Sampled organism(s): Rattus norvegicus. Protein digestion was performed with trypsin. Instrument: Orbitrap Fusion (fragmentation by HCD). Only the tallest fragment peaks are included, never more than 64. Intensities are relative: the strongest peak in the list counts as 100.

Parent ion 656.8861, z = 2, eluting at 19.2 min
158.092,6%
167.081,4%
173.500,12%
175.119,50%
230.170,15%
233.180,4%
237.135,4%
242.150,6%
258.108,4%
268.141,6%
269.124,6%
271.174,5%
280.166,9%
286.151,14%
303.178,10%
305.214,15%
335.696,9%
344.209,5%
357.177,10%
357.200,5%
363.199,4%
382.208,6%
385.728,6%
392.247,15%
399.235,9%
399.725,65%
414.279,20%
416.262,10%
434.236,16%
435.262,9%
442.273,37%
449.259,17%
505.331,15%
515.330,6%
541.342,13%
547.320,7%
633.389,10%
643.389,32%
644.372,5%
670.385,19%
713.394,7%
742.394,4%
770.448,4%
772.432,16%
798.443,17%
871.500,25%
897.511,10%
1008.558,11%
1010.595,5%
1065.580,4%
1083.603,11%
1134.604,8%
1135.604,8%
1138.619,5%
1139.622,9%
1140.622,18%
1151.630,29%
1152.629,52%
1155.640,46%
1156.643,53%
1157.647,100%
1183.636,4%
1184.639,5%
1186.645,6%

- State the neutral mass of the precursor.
  The value is 1311.758 Da, the product of (m/z − 1.00728) and 2.

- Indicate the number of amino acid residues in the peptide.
  Number of residues: 8.

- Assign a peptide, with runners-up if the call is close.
  [TMTpro]-HVEQVLQR - 99%

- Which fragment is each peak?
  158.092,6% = y1-NH3
167.081,4% = unassigned
173.500,12% = unassigned
175.119,50% = y1
230.170,15% = unassigned
233.180,4% = unassigned
237.135,4% = unassigned
242.150,6% = unassigned
258.108,4% = unassigned
268.141,6% = unassigned
269.124,6% = unassigned
271.174,5% = unassigned
280.166,9% = unassigned
286.151,14% = y2-NH3
303.178,10% = y2
305.214,15% = tag ion
335.696,9% = unassigned
344.209,5% = unassigned
357.177,10% = internal VEQ
357.200,5% = unassigned
363.199,4% = unassigned
382.208,6% = unassigned
385.728,6% = unassigned
392.247,15% = unassigned
399.235,9% = y3-NH3
399.725,65% = b4++
414.279,20% = a1
416.262,10% = y3
434.236,16% = unassigned
435.262,9% = unassigned
442.273,37% = b1
449.259,17% = b5++
505.331,15% = unassigned
515.330,6% = y4
541.342,13% = b2
547.320,7% = unassigned
633.389,10% = unassigned
643.389,32% = y5
644.372,5% = unassigned
670.385,19% = b3
713.394,7% = unassigned
742.394,4% = unassigned
770.448,4% = a4
772.432,16% = y6
798.443,17% = b4
871.500,25% = y7
897.511,10% = b5
1008.558,11% = unassigned
1010.595,5% = b6
1065.580,4% = unassigned
1083.603,11% = unassigned
1134.604,8% = unassigned
1135.604,8% = unassigned
1138.619,5% = unassigned
1139.622,9% = unassigned
1140.622,18% = unassigned
1151.630,29% = unassigned
1152.629,52% = unassigned
1155.640,46% = unassigned
1156.643,53% = unassigned
1157.647,100% = unassigned
1183.636,4% = unassigned
1184.639,5% = unassigned
1186.645,6% = unassigned

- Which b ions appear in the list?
  b1, b2, b3, b4, b5 and b6.

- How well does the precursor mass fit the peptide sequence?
  Against the calculated m/z of 656.8865, the error is -0.6 ppm.

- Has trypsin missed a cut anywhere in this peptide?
  The peptide contains none.